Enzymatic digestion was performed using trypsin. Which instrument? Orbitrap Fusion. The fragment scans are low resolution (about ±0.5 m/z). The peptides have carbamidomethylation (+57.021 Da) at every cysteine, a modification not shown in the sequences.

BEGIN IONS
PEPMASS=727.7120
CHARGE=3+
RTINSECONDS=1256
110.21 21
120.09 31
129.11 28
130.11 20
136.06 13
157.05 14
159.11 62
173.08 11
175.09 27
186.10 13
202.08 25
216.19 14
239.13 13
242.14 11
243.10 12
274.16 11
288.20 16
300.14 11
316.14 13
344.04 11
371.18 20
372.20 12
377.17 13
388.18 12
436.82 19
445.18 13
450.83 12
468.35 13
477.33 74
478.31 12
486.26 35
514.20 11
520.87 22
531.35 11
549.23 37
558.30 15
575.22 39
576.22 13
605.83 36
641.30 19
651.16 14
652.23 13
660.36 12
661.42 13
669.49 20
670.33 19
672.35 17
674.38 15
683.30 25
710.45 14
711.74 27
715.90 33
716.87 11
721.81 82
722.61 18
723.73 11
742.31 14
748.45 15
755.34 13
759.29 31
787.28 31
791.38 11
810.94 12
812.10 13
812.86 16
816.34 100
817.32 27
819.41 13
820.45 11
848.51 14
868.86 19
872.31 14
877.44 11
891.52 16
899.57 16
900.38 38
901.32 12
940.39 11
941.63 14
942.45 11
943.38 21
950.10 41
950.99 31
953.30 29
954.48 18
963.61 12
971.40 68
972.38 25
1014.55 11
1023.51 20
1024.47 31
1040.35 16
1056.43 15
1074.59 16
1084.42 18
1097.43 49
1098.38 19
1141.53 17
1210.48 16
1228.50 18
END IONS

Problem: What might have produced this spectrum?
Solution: VRDDLMGLAIGSHGSNIQAAR (prob. 0.99)

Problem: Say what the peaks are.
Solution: 157.05 = y1-H2O; 159.11 = y3^2; 175.09 = y1; 186.10 = b3^2; 300.14 = b5^2 or y3-NH3; 371.18 = b3; 445.18 = y4; 450.83 = b8^2; 477.33 = y9^2; 486.26 = b9^2 or b4; 520.87 = y10^2; 549.23 = y11^2; 558.30 = y5; 605.83 = y12^2; 641.30 = y13^2; 672.35 = y6; 674.38 = b13-H2O^2; 683.30 = b13^2; 711.74 = b14^2; 721.81 = precursor-H2O^3; 742.31 = y7-NH3; 755.34 = b15^2; 759.29 = y7; 787.28 = b7; 816.34 = y8; 817.32 = y8 M+1; 848.51 = y17^2; 868.86 = b17^2; 900.38 = b8; 901.32 = b8 M+1; 943.38 = a9; 953.30 = y9; 954.48 = y9 M+1; 963.61 = y19^2; 971.40 = b9; 972.38 = b9 M+1; 1040.35 = y10; 1084.42 = b10; 1097.43 = y11; 1098.38 = y11 M+1; 1141.53 = b11; 1210.48 = y12; 1228.50 = b12

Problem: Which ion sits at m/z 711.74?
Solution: m/z 711.74, ion b14^2, the first 14 residues (VRDDLMGLAIGSHG), charge 2+.

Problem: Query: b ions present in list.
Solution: b3, b7, b8, b9, b10, b11, b12, b13, b14, b15 and b17.

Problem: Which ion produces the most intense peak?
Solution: m/z 816.34 is identified as y8, representing the last 8 residues (GSNIQAAR), charge 1+.

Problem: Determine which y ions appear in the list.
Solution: y1, y3, y4, y5, y6, y7, y8, y9, y10, y11, y12, y13, y17 and y19.